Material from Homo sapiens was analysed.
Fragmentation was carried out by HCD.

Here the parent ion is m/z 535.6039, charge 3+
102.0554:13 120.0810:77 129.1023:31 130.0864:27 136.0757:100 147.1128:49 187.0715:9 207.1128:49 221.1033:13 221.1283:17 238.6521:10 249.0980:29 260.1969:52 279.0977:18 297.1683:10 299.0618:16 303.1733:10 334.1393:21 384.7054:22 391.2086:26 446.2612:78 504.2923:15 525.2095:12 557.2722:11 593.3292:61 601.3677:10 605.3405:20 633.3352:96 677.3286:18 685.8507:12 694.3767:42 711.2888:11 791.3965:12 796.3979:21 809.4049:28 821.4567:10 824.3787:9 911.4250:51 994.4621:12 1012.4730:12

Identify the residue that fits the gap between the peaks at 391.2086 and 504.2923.
The observed gap, 113.0837, agrees with the residue mass of leucine or isoleucine (L/I), 113.0841.

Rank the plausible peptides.
SFRIEYDTFGELK (very high)

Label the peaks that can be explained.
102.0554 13 imm. E
120.0810 77 imm. F
129.1023 31 y1-18
130.0864 27 y1-17
136.0757 100 imm. Y
147.1128 49 y1
187.0715 9 int. GE
207.1128 49 a2
221.1033 13 n/a
221.1283 17 n/a
238.6521 10 n/a
249.0980 29 n/a
260.1969 52 y2
279.0977 18 int. YD
297.1683 10 y5^2+
299.0618 16 n/a
303.1733 10 n/a
334.1393 21 int. FGE
384.7054 22 n/a
391.2086 26 b3
446.2612 78 y4
504.2923 15 b4
525.2095 12 n/a
557.2722 11 n/a
593.3292 61 y5
601.3677 10 n/a
605.3405 20 a5
633.3352 96 b5
677.3286 18 n/a
685.8507 12 y11^2+
694.3767 42 y6
711.2888 11 n/a
791.3965 12 y7-18
796.3979 21 b6
809.4049 28 y7
821.4567 10 n/a
824.3787 9 n/a
911.4250 51 b7
994.4621 12 b8-18
1012.4730 12 b8

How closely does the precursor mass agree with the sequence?
Calc. m/z 535.6034, error +1.0 ppm.

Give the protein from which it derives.
Fumarate hydratase, mitochondrial (FH, P07954), residues 49 to 61.

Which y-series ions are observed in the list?
y1, y2, y4, y5, y6, y7 and y11.